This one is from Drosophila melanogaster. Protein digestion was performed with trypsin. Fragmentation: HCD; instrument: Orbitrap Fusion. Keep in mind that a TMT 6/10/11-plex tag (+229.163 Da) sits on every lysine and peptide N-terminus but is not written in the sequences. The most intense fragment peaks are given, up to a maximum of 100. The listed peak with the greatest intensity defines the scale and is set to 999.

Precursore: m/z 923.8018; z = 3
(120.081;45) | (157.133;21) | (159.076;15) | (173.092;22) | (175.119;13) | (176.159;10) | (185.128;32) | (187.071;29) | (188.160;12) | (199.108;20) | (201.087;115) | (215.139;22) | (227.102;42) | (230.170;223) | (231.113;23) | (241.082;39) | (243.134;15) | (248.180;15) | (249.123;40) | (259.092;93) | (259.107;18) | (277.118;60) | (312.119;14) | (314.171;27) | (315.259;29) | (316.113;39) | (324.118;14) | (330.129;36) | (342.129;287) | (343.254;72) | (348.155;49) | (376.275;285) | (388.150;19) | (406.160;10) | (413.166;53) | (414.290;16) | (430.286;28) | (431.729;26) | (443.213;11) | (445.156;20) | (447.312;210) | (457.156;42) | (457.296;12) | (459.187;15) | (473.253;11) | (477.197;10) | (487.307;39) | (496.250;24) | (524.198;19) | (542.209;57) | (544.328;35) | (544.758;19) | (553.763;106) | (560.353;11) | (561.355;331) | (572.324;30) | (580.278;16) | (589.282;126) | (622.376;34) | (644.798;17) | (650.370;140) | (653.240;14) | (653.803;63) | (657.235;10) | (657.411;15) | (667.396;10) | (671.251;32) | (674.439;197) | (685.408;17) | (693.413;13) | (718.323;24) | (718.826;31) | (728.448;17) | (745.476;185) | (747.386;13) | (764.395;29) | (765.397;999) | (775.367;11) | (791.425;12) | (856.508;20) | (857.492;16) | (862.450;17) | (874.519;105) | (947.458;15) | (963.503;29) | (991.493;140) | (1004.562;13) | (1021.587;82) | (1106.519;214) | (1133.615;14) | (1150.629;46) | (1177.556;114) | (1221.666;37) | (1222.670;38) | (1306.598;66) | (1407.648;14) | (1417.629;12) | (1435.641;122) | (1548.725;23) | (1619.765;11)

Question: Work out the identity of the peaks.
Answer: 376.275 = y(1) +K | 447.312 = y(2) +A | 561.355 = y(3) +N | 674.439 = y(4) +L | 745.476 = y(5) +A | 874.519 = y(6) +E | 1021.587 = y(7) +F | 1150.629 = y(8) +E | 1221.666 = y(9) +A | 343.254 = b(1) +L | 430.286 = b(2) +S | 487.307 = b(3) +G | 650.370 = b(4) +Y | 765.397 = b(5) +D | 862.450 = b(6) +P | 991.493 = b(7) +E | 1106.519 = b(8) +D | 1177.556 = b(9) +A | 1306.598 = b(10) +E | 1435.641 = b(11) +E | 1548.725 = b(12) +L | 1619.765 = b(13) +A | 544.328 = y(3)-NH3 | 657.411 = y(4)-NH3 | 728.448 = y(5)-NH3 | 856.508 = y(6)-H2O | 857.492 = y(6)-NH3 | 1004.562 = y(7)-NH3 | 747.386 = b(5)-H2O | 1417.629 = b(11)-H2O | 315.259 = a(1) | 622.376 = a(4) | 963.503 = a(7) | 1407.648 = a(11) | 157.133 = LA-CO internal | 159.076 = DA-CO internal | 173.092 = AE-CO internal | 185.128 = LA internal | 187.071 = DA internal | 199.108 = PE-CO internal | 201.087 = AE internal | 215.139 = EL-CO internal | 227.102 = PE internal | 241.082 = EE-H2O internal | 243.134 = EL internal | 249.123 = EF-CO internal | 259.092 = EE internal | 259.107 = EF-H2O internal | 277.118 = EF internal | 312.119 = AEE-H2O internal | 314.171 = ELA internal | 316.113 = EDA internal | 324.118 = DPE-H2O internal | 330.129 = AEE internal | 342.129 = DPE internal | 348.155 = AEF internal | 388.150 = EFE-H2O internal | 406.160 = EFE internal | 413.166 = PEDA internal | 443.213 = AEEL internal | 445.156 = EDAE internal | 457.156 = DPED internal | 477.197 = AEFE internal | 542.209 = PEDAE internal | 671.251 = PEDAEE internal | 120.081 = Imm-F | 230.170 = cleaved tag | 1222.670 = y(9) isotope

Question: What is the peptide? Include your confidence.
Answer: LSGYDPEDAEELAEFEALNAK
Assignment confidence: secure, 99%

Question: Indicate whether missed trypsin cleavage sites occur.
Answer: No.